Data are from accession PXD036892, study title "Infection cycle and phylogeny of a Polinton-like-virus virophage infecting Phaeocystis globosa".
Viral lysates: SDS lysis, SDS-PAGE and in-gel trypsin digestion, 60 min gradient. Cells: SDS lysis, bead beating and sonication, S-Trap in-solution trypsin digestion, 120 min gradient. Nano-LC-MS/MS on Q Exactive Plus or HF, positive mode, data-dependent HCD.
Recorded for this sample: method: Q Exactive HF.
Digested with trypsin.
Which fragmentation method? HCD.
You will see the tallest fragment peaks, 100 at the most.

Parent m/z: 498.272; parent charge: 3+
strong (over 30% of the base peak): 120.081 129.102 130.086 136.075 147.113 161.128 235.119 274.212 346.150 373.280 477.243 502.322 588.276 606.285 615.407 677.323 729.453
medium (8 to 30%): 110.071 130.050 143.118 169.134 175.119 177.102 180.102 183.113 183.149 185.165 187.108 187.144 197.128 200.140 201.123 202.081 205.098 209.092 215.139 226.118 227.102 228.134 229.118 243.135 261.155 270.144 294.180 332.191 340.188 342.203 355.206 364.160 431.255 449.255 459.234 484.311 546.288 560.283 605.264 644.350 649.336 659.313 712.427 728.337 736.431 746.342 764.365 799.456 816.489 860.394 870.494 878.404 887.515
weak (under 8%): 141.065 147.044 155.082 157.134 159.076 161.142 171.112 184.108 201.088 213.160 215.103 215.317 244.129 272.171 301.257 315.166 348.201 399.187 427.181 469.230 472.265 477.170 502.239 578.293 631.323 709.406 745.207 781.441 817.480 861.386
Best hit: no confident match
Neutral mass: 1491.794 Da